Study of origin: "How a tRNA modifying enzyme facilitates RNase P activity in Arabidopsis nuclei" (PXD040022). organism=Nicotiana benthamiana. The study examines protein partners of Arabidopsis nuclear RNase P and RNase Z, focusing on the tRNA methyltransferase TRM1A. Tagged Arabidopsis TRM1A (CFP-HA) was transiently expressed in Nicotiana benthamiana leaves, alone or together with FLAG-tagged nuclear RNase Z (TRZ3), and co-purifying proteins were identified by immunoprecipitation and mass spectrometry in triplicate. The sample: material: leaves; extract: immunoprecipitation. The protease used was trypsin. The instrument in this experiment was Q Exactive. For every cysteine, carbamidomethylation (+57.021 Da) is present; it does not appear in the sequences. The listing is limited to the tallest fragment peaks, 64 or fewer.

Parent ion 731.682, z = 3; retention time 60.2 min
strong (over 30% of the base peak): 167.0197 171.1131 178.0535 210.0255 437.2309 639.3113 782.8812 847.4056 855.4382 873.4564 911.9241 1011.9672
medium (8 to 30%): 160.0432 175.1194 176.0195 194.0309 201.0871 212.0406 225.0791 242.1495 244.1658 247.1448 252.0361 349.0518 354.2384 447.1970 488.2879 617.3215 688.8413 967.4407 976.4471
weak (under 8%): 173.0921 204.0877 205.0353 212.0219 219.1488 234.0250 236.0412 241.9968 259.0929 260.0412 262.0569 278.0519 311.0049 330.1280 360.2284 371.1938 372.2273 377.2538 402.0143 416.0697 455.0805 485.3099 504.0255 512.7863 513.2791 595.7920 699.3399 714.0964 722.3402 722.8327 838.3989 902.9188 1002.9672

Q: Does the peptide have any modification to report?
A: Negative.

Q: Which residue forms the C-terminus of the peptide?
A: Arginine, i.e. R.

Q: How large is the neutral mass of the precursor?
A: First m/z − 1.00728, then × 3: 2192.024 Da.

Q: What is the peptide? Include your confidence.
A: AVAEEETSVSTTDPSSEAARR
Confidence in the match: 99%

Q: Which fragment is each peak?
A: b2+ 171.1131, int(AE-CO) 173.0921, y1+ 175.1194, int(AE) 201.0871, b3+ 242.1495, int(EE) 259.0929, int(AEE) 330.1280, b4+ 371.1938, y8++ 437.2309, y11++ 595.7920, y12++ 639.3113, y13++ 688.8413, y15++ 782.8812, y16-H2O++ 838.3989, y16++ 847.4056, y8-H2O+ 855.4382, y8+ 873.4564, y17-H2O++ 902.9188, y17++ 911.9241, y18-H2O++ 967.4407, y18++ 976.4471, y19-H2O++ 1002.9672, y19++ 1011.9672

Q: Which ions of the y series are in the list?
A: y1, y8, y11, y12, y13, y15, y16, y17, y18 and y19.

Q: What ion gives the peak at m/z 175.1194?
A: It is y1+ at m/z 175.1194: the last residue (R), charge 1+.

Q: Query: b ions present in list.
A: b2, b3 and b4.